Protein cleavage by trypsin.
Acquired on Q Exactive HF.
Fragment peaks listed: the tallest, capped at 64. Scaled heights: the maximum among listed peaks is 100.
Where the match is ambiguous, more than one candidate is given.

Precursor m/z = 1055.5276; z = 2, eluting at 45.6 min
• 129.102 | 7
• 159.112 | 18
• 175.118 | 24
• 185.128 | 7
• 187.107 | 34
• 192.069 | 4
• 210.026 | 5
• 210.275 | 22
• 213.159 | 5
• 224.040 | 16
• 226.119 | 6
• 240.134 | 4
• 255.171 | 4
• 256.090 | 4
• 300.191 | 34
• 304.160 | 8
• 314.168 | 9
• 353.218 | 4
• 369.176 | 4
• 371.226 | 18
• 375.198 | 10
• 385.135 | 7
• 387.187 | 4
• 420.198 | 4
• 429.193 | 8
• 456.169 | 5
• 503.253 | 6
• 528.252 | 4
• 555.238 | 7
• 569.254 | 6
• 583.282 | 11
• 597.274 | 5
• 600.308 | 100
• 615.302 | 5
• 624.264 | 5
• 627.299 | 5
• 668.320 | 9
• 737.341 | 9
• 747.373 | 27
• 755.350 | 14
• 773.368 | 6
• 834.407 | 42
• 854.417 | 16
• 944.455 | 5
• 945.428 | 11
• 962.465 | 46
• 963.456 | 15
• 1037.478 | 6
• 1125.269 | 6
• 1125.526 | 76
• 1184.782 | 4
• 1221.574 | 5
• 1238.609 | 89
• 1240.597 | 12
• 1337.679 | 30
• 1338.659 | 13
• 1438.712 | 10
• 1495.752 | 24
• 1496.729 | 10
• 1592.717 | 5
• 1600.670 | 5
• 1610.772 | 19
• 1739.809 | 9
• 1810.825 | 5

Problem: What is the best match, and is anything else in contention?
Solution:
* SVIAEDGTVLYQSFPQAER	near certain, 99%

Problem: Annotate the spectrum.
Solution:
ion	m/z
a2	159.11
y1	175.12
int IA	185.13
b2	187.11
int VI	213.16
int PQ	226.12
b3	300.19
y2	304.16
int IAE	314.17
b4-H2O	353.22
b4	371.23
y3	375.20
int IAED	429.19
y4	503.25
y5-NH3	583.28
y5	600.31
b6	615.30
y6	747.37
b8-H2O	755.35
b8	773.37
y7	834.41
b9-H2O	854.42
y8-H2O	944.46
y8-NH3	945.43
y8	962.47
y9	1125.53
y10-NH3	1221.57
y10	1238.61
y11	1337.68
y12	1438.71
y13	1495.75
y14	1610.77
y15	1739.81

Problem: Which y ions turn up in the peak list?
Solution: y1, y2, y3, y4, y5, y6, y7, y8, y9, y10, y11, y12, y13, y14 and y15.

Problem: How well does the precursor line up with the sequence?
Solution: The theoretical m/z is 1055.5262, which gives an error of +1.3 ppm.